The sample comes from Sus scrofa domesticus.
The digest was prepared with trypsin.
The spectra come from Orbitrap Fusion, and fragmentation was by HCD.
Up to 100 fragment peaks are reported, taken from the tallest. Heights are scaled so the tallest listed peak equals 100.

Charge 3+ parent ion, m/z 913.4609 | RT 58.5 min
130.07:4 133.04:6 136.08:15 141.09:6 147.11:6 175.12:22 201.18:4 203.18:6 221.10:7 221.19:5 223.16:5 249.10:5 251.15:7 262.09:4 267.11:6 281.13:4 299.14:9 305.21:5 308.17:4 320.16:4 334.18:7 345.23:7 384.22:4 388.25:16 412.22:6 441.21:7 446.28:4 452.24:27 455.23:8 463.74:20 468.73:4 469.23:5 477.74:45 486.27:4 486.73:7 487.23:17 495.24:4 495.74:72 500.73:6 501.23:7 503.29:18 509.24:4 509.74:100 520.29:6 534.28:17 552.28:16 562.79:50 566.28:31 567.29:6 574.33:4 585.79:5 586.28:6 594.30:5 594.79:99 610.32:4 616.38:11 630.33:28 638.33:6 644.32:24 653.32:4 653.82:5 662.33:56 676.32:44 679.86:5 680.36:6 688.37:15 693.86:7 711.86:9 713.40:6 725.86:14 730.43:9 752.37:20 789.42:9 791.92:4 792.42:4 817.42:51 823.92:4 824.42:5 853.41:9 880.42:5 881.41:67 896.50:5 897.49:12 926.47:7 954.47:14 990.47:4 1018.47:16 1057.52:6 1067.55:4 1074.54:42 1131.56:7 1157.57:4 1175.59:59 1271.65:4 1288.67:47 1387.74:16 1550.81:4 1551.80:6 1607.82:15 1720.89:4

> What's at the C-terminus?
Arginine, i.e. R.

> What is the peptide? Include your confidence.
[iTRAQ8plex]-M[Oxidation]WNEHLGYVLTC[Carbamidomethyl]PSNLGTGLR
Match probability: 99%
Alternatives: -

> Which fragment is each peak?
immonium C(cam) at 133.04 | immonium Y at 136.08 | y1+ at 175.12 | int. HL-CO at 223.16 | int. EH-H2O at 249.10 | int. HL at 251.15 | int. TC[Carbamidomethyl] at 262.09 | int. EH at 267.11 | int. PSN-H2O at 281.13 | int. PSN at 299.14 | int. HLG at 308.17 | int. GYV at 320.16 | int. LGY at 334.18 | y3+ at 345.23 | int. PSNL at 412.22 | y4+ at 446.28 | b1+ at 452.24 | y5-NH3+ at 486.27 | b5-H2O++ at 500.73 | b5-NH3++ at 501.23 | y5+ at 503.29 | b5++ at 509.74 | b6++ at 566.28 | b2-CH4SO+ at 574.33 | b7-H2O++ at 585.79 | b7-NH3++ at 586.28 | b7++ at 594.79 | y6+ at 616.38 | b2+ at 638.33 | b8++ at 676.32 | b3-CH4SO+ at 688.37 | y7-NH3+ at 713.40 | b9++ at 725.86 | y7+ at 730.43 | b3+ at 752.37 | b4-CH4SO+ at 817.42 | b11-H2O++ at 823.92 | b11-NH3++ at 824.42 | a4+ at 853.41 | b4+ at 881.41 | y9-H2O+ at 896.50 | y9-NH3+ at 897.49 | b5-CH4SO+ at 954.47 | b5+ at 1018.47 | y10-NH3+ at 1057.52 | b6-CH4SO+ at 1067.55 | y10+ at 1074.54 | b6+ at 1131.56 | y11-H2O+ at 1157.57 | y11+ at 1175.59 | y12-NH3+ at 1271.65 | y12+ at 1288.67 | y13+ at 1387.74 | y14+ at 1550.81 | y14+ 13C at 1551.80 | y15+ at 1607.82 | y16+ at 1720.89

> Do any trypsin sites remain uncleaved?
Missed sites: 0.

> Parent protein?
Creatine kinase M-type (CKM, Q5XLD3), residues 272 to 292; number of other genes with the same peptide: 1.